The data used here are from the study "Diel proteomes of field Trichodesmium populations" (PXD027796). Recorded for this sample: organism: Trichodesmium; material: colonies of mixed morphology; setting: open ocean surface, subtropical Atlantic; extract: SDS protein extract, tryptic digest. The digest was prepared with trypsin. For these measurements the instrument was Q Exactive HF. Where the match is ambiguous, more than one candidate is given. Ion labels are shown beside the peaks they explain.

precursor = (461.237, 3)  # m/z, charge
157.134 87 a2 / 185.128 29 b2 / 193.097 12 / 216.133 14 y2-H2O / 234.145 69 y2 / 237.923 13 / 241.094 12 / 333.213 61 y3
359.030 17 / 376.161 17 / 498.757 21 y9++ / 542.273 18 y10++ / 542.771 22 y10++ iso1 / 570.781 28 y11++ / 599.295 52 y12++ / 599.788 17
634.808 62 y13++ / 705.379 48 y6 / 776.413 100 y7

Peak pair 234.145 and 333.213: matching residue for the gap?
The observed gap, 99.068, agrees with the residue mass of valine (V), 99.068.

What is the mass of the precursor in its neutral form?
1380.689 Da, obtained as 3 × (m/z − 1.00728).

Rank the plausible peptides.
IAGGSGYAEKDVSK
Est. probability: 99%

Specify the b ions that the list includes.
b2.

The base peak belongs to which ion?
m/z: 776.413 | Ion: y7 | Description: the last 7 residues (AEKDVSK), charge 1+

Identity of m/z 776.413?
Ion: y7. m/z: 776.413. Corresponds to the last 7 residues (AEKDVSK), charge 1+.